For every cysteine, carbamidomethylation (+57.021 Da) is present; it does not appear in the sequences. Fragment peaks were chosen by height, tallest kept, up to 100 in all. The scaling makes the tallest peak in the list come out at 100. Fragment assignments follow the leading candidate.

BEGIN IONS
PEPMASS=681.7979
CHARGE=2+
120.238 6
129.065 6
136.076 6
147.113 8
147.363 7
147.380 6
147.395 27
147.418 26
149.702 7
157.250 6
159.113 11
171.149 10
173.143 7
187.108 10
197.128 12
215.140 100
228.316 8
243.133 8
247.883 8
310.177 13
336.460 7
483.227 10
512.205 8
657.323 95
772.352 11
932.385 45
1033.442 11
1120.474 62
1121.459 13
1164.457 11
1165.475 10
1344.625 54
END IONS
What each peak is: 147.113 is y1+ +K, 310.177 is y2+ +Y, 657.323 is y5+ +PSY, 772.352 is y6+ +D, 932.385 is y7+ +C, 1033.442 is y8+ +T, 1120.474 is y9+ +S, 243.133 is b2+ +EI, 215.140 is a2+, 136.076 is imm Y
Peptide: EISTCDPSYYK [almost certain]
Molecular formula: C59H87N13O22S
Intensity explained: 57%
Cleavages seen: 7 of 10
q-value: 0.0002

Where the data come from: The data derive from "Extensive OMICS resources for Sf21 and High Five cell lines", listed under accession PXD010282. Organisms in this study: Spodoptera frugiperda and Trichoplusia ni. Recorded for this sample: strain: High Five; material: cells; extract: tryptic peptides, high pH reversed-phase prefractionated; method: MaxQuant Andromeda peak list, HCD FTMS. The proteins had been digested by trypsin. Fragment m/z values are singly charged equivalents where a charge could be assigned, and as recorded otherwise.